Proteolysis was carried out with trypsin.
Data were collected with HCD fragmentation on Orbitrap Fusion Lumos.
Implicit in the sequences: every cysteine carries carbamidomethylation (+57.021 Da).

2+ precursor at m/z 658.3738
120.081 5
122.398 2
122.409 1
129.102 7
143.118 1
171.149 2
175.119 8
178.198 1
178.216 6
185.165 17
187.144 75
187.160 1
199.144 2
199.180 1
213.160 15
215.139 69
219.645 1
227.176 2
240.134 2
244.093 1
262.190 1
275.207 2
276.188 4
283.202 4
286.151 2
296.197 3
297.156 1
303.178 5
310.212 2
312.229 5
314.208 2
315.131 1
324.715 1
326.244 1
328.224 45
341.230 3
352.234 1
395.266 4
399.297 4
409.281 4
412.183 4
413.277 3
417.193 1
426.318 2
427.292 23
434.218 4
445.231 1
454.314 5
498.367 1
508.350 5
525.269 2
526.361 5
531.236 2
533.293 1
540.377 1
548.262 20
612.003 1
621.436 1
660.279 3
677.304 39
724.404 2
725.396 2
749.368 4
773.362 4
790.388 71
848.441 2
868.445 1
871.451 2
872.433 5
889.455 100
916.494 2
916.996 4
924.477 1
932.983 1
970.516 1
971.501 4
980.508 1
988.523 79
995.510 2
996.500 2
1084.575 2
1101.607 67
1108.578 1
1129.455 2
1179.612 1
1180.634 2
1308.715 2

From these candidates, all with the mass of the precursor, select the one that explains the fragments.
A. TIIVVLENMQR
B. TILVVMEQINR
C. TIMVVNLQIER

A.

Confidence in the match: confident, 99%
Annotation: 175.119 is y(1)+; 303.178 is y(2)+; 434.218 is y(3)+; 548.262 is y(4)+; 677.304 is y(5)+; 790.388 is y(6)+; 889.455 is y(7)+; 445.231 is y(7)++; 988.523 is y(8)+; 1101.607 is y(9)+; 215.139 is b(2)+; 328.224 is b(3)+; 427.292 is b(4)+; 526.361 is b(5)+; 286.151 is y(2)-NH3+; 417.193 is y(3)-NH3+; 531.236 is y(4)-NH3+; 660.279 is y(5)-NH3+; 773.362 is y(6)-NH3+; 871.451 is y(7)-H2O+; 872.433 is y(7)-NH3+; 970.516 is y(8)-H2O+; 971.501 is y(8)-NH3+; 1084.575 is y(9)-NH3+; 310.212 is b(3)-H2O+; 409.281 is b(4)-H2O+; 508.350 is b(5)-H2O+; 621.436 is b(6)-H2O+; 187.144 is a(2)+; 399.297 is a(4)+; 498.367 is a(5)+; 171.149 is VV-CO internal; 185.165 is IV-CO internal; 199.144 is VV internal; 199.180 is II-CO internal; 213.160 is IV internal; 227.176 is II internal; 244.093 is EN internal; 312.229 is IVV internal; 326.244 is IIV internal